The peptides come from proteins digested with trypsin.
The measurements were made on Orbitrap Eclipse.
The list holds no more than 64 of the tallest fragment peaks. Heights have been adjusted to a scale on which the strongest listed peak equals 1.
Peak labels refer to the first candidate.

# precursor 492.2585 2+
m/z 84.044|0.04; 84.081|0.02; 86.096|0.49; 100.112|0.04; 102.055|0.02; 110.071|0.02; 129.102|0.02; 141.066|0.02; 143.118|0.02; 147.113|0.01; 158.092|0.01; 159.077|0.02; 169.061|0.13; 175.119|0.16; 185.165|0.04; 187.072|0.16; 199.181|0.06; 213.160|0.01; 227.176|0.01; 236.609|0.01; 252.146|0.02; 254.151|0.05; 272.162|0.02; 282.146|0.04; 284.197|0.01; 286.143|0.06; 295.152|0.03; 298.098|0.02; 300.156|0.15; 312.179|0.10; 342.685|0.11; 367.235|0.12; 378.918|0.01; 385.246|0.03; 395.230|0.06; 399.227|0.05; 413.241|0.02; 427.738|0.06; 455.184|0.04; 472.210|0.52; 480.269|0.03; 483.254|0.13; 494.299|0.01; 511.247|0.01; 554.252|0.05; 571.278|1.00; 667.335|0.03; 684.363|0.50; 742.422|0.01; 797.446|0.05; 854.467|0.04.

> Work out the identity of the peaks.
| m/z | ion |
|---|---|
| 175.119 | y1+ |
| 312.179 | y2+ |
| 472.210 | y3+ |
| 571.278 | y4+ |
| 286.143 | y4++ |
| 684.363 | y5+ |
| 342.685 | y5++ |
| 797.446 | y6+ |
| 399.227 | y6++ |
| 854.467 | y7+ |
| 427.738 | y7++ |
| 187.072 | b2+ |
| 300.156 | b3+ |
| 413.241 | b4+ |
| 158.092 | y1-NH3+ |
| 295.152 | y2-NH3+ |
| 455.184 | y3-NH3+ |
| 554.252 | y4-NH3+ |
| 667.335 | y5-NH3+ |
| 169.061 | b2-H2O+ |
| 282.146 | b3-H2O+ |
| 395.230 | b4-H2O+ |
| 494.299 | b5-H2O+ |
| 102.055 | a1+ |
| 159.077 | a2+ |
| 272.162 | a3+ |
| 385.246 | a4+ |
| 483.254 | prec-H2O++ |
| 185.165 | internal IV-CO |
| 199.181 | internal LI-CO |
| 213.160 | internal IV |
| 227.176 | internal LI |
| 284.197 | internal GLI |
| 298.098 | internal C[Carbamidomethyl]H |
| 84.044 | Imm-E-H2O |
| 86.096 | Imm-L/I |
| 110.071 | Imm-H |

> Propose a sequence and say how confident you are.
EGLIVC[Carbamidomethyl]HR (prob. 99%)

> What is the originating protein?
Protein TRIGALACTOSYLDIACYLGLYCEROL 2 (KIW84_020685, A0A9D5B2Y1, Pisum sativum), residues 223 to 230.

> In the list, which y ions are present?
y1, y2, y3, y4, y5, y6 and y7.

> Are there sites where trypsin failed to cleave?
It has none.

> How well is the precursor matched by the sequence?
The mass error is +0.6 ppm, as the calculated m/z is 492.2582.